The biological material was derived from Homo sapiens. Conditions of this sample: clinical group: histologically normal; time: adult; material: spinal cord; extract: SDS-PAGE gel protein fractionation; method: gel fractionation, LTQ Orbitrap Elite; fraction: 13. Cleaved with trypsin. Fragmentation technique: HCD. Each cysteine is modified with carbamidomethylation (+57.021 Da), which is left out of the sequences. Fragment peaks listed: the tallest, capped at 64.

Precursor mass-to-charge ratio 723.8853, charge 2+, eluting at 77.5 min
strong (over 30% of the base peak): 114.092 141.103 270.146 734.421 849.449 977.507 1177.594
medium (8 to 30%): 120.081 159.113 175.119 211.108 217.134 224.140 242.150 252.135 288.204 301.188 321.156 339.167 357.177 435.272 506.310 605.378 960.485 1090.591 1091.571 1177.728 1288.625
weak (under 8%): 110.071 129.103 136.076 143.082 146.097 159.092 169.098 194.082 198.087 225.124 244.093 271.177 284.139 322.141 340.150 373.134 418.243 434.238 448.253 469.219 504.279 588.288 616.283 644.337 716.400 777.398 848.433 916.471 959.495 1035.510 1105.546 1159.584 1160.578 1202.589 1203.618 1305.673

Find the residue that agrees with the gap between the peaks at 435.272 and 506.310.
Spacing 71.038 -> alanine (A), residue mass 71.037.

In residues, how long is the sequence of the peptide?
12 amino acid residues.

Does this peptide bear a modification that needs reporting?
Yes. To be listed: acetylation on the N-terminus.

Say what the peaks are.
175.119 → y1 +R
288.204 → y2 +L
435.272 → y3 +F
506.310 → y4 +A
605.378 → y5 +V
734.421 → y6 +E
849.449 → y7 +D
977.507 → y8 +Q
1090.591 → y9 +L
1305.673 → y11 +QS
270.146 → b2 +[Acetyl]-VQ
357.177 → b3 +S
271.177 → y2-NH3
418.243 → y3-NH3
959.495 → y8-H2O
960.485 → y8-NH3
644.337 → y11-H2O^2
252.135 → b2-H2O
339.167 → b3-H2O
340.150 → b3-NH3
114.092 → a1
242.150 → a2
244.093 → internal QD
373.134 → internal QDE
120.081 → immonium F

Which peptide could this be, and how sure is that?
{"[Acetyl]-VQSLQDEVAFLR": "near certain"}

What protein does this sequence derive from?
Neurofilament medium polypeptide (NEFM, P07197), residues 224 to 235.

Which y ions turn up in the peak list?
y1, y2, y3, y4, y5, y6, y7, y8, y9 and y11.

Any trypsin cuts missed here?
There are none.

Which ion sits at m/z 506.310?
The peak at m/z 506.310 is y4: the last 4 residues (AFLR), charge 1+.